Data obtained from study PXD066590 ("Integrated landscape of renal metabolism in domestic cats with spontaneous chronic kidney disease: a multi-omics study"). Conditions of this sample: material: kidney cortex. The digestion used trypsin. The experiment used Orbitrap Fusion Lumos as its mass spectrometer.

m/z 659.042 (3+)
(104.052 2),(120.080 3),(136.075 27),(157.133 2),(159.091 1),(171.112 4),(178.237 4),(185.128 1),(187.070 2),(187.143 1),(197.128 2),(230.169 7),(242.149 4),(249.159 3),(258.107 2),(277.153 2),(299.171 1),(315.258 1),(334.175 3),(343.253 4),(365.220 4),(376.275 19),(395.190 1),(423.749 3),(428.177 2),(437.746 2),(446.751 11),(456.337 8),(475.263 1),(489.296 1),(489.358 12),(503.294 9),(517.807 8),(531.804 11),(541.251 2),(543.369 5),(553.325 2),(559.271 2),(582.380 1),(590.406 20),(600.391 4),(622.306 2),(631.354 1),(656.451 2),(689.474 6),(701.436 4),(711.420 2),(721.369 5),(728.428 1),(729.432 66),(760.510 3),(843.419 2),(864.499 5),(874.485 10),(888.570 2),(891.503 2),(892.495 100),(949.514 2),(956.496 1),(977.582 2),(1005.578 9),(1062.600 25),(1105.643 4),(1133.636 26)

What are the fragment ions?
376.275 [y1 +K(tmt)]; 489.358 [y2 +L]; 590.406 [y3 +T]; 689.474 [y4 +V]; 760.510 [y5 +A]; 888.570 [y7 +GA]; 559.271 [b6]; 843.419 [b9 +VQG]; 956.496 [b10 +L]; 428.177 [b5-H2O]; 104.052 [imm M]; 230.169 [whole tag]

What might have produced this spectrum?
STGEALVQGLMGAAVTLK(tmt)
Estimated probability: 99%

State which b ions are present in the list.
b6, b9 and b10.

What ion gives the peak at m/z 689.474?
m/z 689.474 is due to y4, that is, the last 4 residues (VTLK), charge 1+.

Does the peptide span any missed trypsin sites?
There are none.